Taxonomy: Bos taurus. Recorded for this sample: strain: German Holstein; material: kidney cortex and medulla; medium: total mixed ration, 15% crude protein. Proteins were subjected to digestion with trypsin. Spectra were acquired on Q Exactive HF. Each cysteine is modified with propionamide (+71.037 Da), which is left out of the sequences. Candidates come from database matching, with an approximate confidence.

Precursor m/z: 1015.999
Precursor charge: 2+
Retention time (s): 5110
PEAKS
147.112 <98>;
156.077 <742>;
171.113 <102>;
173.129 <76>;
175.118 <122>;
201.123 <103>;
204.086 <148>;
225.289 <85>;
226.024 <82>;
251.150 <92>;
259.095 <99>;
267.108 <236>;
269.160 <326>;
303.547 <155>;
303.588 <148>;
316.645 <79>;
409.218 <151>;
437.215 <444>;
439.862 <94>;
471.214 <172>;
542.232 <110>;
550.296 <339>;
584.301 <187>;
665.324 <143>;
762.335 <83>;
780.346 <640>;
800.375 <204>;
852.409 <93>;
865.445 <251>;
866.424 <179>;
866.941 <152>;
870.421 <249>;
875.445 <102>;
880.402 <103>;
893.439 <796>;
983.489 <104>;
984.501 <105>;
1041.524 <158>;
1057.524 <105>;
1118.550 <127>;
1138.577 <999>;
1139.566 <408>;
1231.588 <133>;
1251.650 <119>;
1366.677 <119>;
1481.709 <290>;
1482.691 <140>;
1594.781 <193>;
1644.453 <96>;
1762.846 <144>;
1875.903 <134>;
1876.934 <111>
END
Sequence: AVEHLDDLPGALSELSDLH
Confidence: very strong
Not ruled out: none found
Formula: C88H139N23O32; Calculated mass: 2029.9956 Da; Bond coverage: 15 of 18; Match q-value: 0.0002; Cleavage: one end was not made by the enzyme; Residues whose order the peaks leave open: A1-V2, S13-E14, S16-D17
Fragment matches:
y(11): 1138.577
b(8): 893.439
y(1): 156.077
b(7): 780.346
b(4): 437.215
b(5): 550.296
y(2): 269.160
y(14): 1481.709
a(8): 865.445
int(EH): 267.108
y(7): 800.375
y(15): 1594.781
y(5): 584.301
y(16) 2+: 866.424
y(4): 471.214
y(10): 1041.524
a(4): 409.218
b(17): 1762.846
b(6): 665.324
b(18): 1875.903
b(11): 1118.550
y(13): 1366.677
y(12): 1251.650
y(9): 984.501
int(LS): 201.123
b(2): 171.113
y(2)-H2O: 251.150
b(7)-H2O: 762.335
int(LS-CO): 173.129